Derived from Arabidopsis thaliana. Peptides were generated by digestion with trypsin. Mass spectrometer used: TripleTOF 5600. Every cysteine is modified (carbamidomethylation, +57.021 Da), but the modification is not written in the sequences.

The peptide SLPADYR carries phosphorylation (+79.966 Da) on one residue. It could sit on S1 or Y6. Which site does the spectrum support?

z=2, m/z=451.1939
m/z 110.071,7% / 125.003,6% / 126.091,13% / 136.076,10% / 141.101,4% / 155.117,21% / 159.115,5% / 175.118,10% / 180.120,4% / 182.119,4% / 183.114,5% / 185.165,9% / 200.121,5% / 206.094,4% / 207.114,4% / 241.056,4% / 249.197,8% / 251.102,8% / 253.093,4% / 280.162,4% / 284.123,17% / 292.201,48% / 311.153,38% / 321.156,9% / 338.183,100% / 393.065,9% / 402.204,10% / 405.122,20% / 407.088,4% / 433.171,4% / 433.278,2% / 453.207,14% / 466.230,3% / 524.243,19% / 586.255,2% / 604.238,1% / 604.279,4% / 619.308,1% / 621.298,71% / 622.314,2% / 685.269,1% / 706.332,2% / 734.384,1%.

The ion evidence from y5^2 at 311.153, y2 at 338.183 and y5 at 621.298 matches a modified S1 and not a modification on Y6. The modification sits at S1, so the peptide is S(ph)LPADYR.

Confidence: 99%
Fragment ions: 338.183 y2 | 621.298 y5 | 311.153 y5^2 | 524.243 y4 | 284.123 PAD internal | 453.207 y3 | 402.204 precursor-98^2 | 136.076 Imm-Y | 175.118 y1 | 321.156 y2-17 | 183.114 b2-98 | 253.093 a2 | 280.162 b3-98 | 604.279 y5-17 | 466.230 b5-98 | 734.384 y6